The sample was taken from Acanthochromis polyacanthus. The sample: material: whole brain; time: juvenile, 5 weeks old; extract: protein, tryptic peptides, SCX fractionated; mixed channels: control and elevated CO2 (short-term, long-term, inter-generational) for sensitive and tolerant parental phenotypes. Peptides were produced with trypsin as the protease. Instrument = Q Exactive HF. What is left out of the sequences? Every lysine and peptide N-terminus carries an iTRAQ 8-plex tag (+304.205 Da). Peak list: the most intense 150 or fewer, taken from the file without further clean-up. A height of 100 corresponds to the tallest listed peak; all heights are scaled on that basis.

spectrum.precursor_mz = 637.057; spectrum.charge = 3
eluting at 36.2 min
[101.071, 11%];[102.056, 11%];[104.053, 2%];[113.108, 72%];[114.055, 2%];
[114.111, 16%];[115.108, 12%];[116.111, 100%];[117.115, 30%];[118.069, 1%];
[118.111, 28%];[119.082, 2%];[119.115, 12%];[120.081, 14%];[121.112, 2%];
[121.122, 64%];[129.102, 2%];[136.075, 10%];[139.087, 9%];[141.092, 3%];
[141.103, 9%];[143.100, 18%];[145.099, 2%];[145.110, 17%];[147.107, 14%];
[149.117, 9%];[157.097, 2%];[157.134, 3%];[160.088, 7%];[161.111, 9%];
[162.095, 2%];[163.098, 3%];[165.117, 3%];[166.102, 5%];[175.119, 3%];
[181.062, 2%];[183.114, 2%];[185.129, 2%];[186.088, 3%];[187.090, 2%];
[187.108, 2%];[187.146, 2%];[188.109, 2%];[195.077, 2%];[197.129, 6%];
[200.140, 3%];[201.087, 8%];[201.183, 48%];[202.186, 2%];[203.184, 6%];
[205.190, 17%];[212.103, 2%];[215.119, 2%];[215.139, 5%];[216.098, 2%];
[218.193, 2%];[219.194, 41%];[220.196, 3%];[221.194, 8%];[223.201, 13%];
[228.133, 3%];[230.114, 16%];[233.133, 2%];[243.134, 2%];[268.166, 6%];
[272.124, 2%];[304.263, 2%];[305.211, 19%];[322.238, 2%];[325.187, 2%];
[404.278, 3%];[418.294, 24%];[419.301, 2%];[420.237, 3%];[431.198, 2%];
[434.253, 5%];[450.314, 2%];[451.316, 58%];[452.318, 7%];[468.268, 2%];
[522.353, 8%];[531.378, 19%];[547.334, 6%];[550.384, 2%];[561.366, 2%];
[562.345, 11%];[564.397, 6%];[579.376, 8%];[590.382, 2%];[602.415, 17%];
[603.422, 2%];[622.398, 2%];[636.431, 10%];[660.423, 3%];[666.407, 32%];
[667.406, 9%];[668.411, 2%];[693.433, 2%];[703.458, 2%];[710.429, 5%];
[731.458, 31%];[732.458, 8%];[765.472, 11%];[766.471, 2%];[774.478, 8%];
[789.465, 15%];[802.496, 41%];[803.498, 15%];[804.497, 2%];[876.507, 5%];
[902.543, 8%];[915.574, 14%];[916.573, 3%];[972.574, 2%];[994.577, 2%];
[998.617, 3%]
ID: LLAEALTQVSQK
Match probability: 0.99
Next best: none in contention
PTMs: only the fixed ones
Formula: C71[13C]14H149N21[15N]2O25
Calculated mass: 1908.1505 Da
Intensity explained: 60%
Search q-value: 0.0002
Observed mass: 1908.149 Da
What each peak is:
ion	m/z
imm. Q	101.07
imm. E	102.06
reporter ion	113.11
reporter ion	114.11
reporter ion	115.11
reporter ion	116.11
reporter ion	117.12
reporter ion	118.11
reporter ion	119.12
reporter ion	121.11
reporter ion	121.12
internal-AEA	272.12
cleaved tag	305.21
b1	418.29
b1 M+1	419.30
y1	451.32
y1 M+1	452.32
b2	531.38
y2-18	561.37
y2-17	562.35
y2	579.38
b3	602.42
b3 M+1	603.42
y3	666.41
y3 M+1	667.41
y3 M+2	668.41
a4	703.46
b4	731.46
b4 M+1	732.46
y4	765.47
y4 M+1	766.47
b5	802.50
b5 M+1	803.50
b5 M+2	804.50
y5-17	876.51
b6	915.57
b6 M+1	916.57
y6	994.58
b7-18	998.62